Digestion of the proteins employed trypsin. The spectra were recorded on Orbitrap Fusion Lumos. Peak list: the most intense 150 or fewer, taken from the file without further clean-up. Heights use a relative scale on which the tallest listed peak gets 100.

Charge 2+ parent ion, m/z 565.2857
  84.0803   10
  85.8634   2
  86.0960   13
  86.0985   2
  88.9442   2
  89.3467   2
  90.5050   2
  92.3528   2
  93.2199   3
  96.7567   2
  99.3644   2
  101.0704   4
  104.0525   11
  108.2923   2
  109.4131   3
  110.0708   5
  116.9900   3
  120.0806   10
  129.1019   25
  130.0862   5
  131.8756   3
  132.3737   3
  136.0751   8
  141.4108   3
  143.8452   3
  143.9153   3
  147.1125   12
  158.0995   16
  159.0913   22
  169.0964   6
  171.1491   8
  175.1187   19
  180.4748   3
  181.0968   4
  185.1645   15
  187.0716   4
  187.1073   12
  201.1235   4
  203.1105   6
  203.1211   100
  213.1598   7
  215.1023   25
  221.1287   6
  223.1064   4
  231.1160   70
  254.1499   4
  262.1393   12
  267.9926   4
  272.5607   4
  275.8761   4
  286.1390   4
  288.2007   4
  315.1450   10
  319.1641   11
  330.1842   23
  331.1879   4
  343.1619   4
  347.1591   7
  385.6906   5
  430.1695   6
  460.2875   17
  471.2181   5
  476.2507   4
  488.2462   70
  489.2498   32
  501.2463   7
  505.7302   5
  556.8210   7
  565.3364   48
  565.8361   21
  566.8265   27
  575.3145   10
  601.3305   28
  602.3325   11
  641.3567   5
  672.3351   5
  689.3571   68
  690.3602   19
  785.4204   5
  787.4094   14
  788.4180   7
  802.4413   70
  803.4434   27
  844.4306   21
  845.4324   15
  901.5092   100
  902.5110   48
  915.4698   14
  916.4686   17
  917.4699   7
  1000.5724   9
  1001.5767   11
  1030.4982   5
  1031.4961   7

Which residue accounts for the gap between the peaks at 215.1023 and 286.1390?
Peak-to-peak difference 71.0367; matches alanine (A), residue mass 71.0371.

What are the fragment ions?
488.2462: y4+ | 489.2498: y4+ M+1 | 601.3305: y5+ | 215.1023: b2+ | 159.0913: imm. W | 844.4306: y7+ | 175.1187: y1+ | 845.4324: y7+ M+1 | 787.4094: y6+ | 915.4698: y8+ | 86.0960: imm. L/I | 187.1073: a2+ | 602.3325: y5+ M+1 | 315.1450: int AGW | 788.4180: y6+ M+1 | 430.1695: int DAGW | 1030.4982: y9+ | 471.2181: y4-NH3+ | 385.6906: y6-NH3++ | 286.1390: b3+ | 343.1619: b4+

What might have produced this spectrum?
VDAGWIPTDR
Assignment confidence: 99%

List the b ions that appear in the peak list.
b2, b3 and b4.

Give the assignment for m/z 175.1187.
m/z 175.1187: y1+, the last residue (R), charge 1+.

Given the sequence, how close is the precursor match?
Calculated m/z: 565.2855; error: +0.4 ppm.